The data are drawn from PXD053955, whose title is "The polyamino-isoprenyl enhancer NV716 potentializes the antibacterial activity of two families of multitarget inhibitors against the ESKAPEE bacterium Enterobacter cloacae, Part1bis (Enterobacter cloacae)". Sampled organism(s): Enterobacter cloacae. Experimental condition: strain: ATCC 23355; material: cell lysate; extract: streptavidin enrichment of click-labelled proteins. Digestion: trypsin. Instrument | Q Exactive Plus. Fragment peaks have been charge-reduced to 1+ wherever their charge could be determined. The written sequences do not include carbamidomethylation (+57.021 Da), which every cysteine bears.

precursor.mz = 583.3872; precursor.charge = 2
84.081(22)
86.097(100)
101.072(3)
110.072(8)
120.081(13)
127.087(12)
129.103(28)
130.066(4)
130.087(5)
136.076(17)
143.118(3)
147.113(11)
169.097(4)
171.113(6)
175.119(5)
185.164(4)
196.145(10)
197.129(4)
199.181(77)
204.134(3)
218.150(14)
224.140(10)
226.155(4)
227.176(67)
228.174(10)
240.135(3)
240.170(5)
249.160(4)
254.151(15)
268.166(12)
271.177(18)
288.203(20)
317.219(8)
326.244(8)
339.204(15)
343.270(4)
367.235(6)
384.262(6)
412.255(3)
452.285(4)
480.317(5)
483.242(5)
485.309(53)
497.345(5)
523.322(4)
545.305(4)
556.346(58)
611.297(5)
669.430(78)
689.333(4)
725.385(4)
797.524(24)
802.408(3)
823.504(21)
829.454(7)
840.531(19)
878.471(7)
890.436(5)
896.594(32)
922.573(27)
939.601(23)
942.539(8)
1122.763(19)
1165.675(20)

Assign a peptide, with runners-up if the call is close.
LIVK[+43.0058]IAPAVAK (fairly high)

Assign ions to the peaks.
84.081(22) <K-NH3 immonium>
86.097(100) <L/I immonium>
101.072(3) <unknown>
110.072(8) <unknown>
120.081(13) <unknown>
127.087(12) <unknown>
129.103(28) <y1-H2O>
130.066(4) <unknown>
130.087(5) <y1-NH3>
136.076(17) <unknown>
143.118(3) <AV-CO internal>
147.113(11) <y1>
169.097(4) <AP internal>
171.113(6) <AV internal>
175.119(5) <unknown>
185.164(4) <unknown>
196.145(10) <unknown>
197.129(4) <unknown>
199.181(77) <a2>
204.134(3) <unknown>
218.150(14) <y2>
224.140(10) <unknown>
226.155(4) <unknown>
227.176(67) <b2>
228.174(10) <unknown>
240.135(3) <APA internal>
240.170(5) <unknown>
249.160(4) <unknown>
254.151(15) <unknown>
268.166(12) <PAV internal>
271.177(18) <VK[+43.0058] internal>
288.203(20) <unknown>
317.219(8) <y3>
326.244(8) <b3>
339.204(15) <APAV internal>
343.270(4) <unknown>
367.235(6) <unknown>
384.262(6) <IVK[+43.0058] internal>
412.255(3) <y8-NH3(2+)>
452.285(4) <unknown>
480.317(5) <b4-NH3>
483.242(5) <unknown>
485.309(53) <y5>
497.345(5) <b4>
523.322(4) <unknown>
545.305(4) <unknown>
556.346(58) <y6>
611.297(5) <unknown>
669.430(78) <y7>
689.333(4) <unknown>
725.385(4) <unknown>
797.524(24) <unknown>
802.408(3) <unknown>
823.504(21) <y8-NH3>
829.454(7) <unknown>
840.531(19) <y8>
878.471(7) <unknown>
890.436(5) <unknown>
896.594(32) <unknown>
922.573(27) <y9-NH3>
939.601(23) <y9>
942.539(8) <unknown>
1122.763(19) <unknown>
1165.675(20) <unknown>

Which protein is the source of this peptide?
NADP-dependent malic enzyme (DP202_01550, A0A330GL58), residues 388 to 398; it is shared, with other genes numbering 8.

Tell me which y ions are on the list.
y1, y2, y3, y5, y6, y7, y8 and y9.

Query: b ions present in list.
b2, b3 and b4.